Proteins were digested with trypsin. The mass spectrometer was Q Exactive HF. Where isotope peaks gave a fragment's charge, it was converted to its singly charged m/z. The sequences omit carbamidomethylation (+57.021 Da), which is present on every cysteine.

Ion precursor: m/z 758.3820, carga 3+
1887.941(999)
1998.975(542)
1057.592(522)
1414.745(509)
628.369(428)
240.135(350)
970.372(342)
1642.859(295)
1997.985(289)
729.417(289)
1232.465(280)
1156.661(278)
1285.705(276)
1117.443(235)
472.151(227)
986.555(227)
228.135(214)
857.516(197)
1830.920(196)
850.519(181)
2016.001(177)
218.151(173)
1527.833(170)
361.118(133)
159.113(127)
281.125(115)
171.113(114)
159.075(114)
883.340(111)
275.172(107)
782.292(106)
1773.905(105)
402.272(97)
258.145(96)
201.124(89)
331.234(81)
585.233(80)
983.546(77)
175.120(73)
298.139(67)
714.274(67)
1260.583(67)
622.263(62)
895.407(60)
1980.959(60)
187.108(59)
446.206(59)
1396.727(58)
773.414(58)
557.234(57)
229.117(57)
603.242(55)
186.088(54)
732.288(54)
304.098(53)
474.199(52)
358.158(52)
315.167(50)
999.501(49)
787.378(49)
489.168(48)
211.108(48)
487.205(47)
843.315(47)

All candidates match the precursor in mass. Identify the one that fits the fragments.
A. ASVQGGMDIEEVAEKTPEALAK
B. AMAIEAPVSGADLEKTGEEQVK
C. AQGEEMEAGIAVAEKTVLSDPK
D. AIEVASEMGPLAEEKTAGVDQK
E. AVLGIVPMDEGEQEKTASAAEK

The answer is A.

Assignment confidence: firm, 99%
Assigned peaks: b2 159.075; int. SV-CO 159.113; int. VA 171.113; int. QG 186.088; int. SV 187.108; y2-NH3 201.124; y2 218.151; int. VQ 228.135; b3-H2O 240.135; b3 258.145; int. PEA 298.139; int. GMD 304.098; int. SVQ 315.167; y3 331.234; int. GGMD 361.118; y4 402.272; int. DIEE 487.205; y6 628.369; y7 729.417; y8 857.516; y9 986.555; y19-H2O 2+ 999.501; y10 1057.592; y11 1156.661; y12 1285.705; y13-H2O 1396.727; y13 1414.745; y14 1527.833; y15 1642.859; y16 1773.905; y17 1830.920; y18 1887.941; y19-H2O 1997.985; y19-NH3 1998.975; y19 2016.001